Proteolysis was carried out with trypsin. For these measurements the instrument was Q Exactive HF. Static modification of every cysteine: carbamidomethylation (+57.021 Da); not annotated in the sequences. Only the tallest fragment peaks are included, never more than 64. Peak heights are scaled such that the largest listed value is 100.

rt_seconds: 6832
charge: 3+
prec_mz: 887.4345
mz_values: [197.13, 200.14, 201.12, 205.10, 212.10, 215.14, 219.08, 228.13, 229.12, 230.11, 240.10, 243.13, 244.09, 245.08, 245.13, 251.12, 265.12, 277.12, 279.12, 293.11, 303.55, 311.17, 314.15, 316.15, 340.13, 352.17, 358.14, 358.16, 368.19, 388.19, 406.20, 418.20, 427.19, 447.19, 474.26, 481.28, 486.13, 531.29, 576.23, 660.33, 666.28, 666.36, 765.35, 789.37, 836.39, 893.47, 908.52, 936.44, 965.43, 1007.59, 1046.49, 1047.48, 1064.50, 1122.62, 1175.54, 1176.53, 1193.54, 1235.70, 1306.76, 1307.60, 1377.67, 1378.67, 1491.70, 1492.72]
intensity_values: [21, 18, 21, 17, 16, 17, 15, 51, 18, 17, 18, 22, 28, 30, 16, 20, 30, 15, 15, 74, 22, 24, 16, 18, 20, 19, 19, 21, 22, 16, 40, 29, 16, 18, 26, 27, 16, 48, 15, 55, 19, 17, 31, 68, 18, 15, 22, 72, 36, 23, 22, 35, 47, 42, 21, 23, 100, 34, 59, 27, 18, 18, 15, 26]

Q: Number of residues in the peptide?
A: The peptide has 23 residues.

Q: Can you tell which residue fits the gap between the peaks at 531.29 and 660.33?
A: A difference of 129.04 is observed; it matches glutamate (E), residue mass 129.04.

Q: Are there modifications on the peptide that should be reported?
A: The answer is no.

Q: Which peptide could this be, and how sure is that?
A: MSIDELGPVNLNAIEQFEELNER (0.99)

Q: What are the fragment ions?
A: 1193.54 [y9] | 936.44 [y7] | 789.37 [y6] | 660.33 [y5] | 531.29 [y4] | 1064.50 [y8] | 1047.48 [y8-NH3] | 418.20 [y3] | 1492.72 [y12 13C] | 311.17 [internal PVN] | 1176.53 [y9-H2O 13C] | 368.19 [internal GPVN] | 1046.49 [y8-H2O] | 358.16 [internal IDE] | 1175.54 [y9-H2O] | 447.19 [b4] | 1378.67 [y11 13C] | 316.15 [internal SID] | 1377.67 [y11] | 314.15 [b3-H2O] | 1491.70 [y12] | 576.23 [b5] | 219.08 [b2]

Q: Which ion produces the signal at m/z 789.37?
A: The ion y6 accounts for m/z 789.37: the last 6 residues (EELNER), charge 1+.